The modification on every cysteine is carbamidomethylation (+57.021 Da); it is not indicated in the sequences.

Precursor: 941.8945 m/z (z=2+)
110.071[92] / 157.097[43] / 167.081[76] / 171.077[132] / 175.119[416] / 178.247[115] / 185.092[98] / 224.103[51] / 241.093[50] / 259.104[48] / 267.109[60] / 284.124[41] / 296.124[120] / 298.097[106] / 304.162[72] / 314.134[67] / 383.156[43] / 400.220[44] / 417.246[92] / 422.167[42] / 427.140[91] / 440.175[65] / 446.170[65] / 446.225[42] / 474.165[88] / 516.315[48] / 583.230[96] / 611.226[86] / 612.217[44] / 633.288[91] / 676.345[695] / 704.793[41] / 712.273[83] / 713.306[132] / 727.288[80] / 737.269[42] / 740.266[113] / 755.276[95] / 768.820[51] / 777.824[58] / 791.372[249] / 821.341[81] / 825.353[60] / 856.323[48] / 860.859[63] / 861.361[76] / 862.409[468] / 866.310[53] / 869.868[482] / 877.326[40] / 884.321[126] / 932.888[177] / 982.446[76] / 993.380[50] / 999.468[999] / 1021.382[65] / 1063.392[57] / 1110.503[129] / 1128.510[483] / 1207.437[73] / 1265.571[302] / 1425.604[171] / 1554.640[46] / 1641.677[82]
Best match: GSPSECHEHADCVLER
Chance of being right: 0.99
Not ruled out: n/a
Modified residues: only the fixed ones
Calculated monoisotopic mass: 1881.7734 Da
Intensity explained: 89%
Source protein: Cartilage oligomeric matrix protein (COMP, P49747)
Residues: 232-247
Taxon: Homo sapiens
Precursor neutral mass: 1881.774 Da
Cleavage: one end was not made by the enzyme
Ions assigned: y8 (999.47), y5 (676.35), y9 (1128.51), y14 2+ (869.87), y7 (862.41), y1 (175.12), y10 (1265.57), y6 (791.37), precursor-H2O 2+ (932.89), y11 (1425.60), y11 2+ (713.31), y9-H2O (1110.50), b8 (884.32), PSE-H2O internal (296.12), PSECHE internal (740.27), CH internal (298.10), SP internal (185.09), b7 (755.28), y3 (417.25), imm H (110.07), ECH internal (427.14), y10 2+ (633.29), PSEC internal (474.17), PSECH internal (611.23), y13 (1641.68), y13 2+ (821.34), a7 (727.29), SP-H2O internal (167.08), y14-NH3 2+ (861.36), y8-NH3 (982.45), b11 (1207.44), y2 (304.16), PSE internal (314.13), ADCV internal (446.17), b9 (1021.38), b5-H2O (440.18), y14-H2O 2+ (860.86), HE internal (267.11), y12 2+ (777.82), b8-H2O (866.31), y12-H2O 2+ (768.82), b3-H2O (224.10), a9 (993.38), y4 (516.32), a8 (856.32), y12 (1554.64), y3-NH3 (400.22), SP-CO internal (157.10), b7-H2O (737.27), y11-NH3 2+ (704.79)

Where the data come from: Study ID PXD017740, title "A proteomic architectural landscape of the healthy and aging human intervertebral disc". The biological material was derived from Homo sapiens. Experimental condition: material: intervertebral disc; extract: 4M guanidine hydrochloride extract, tryptic peptides; fraction: high pH reversed-phase fraction 2. The digestion used trypsin. Precursors were fragmented using HCD; instrument: Orbitrap Fusion Lumos.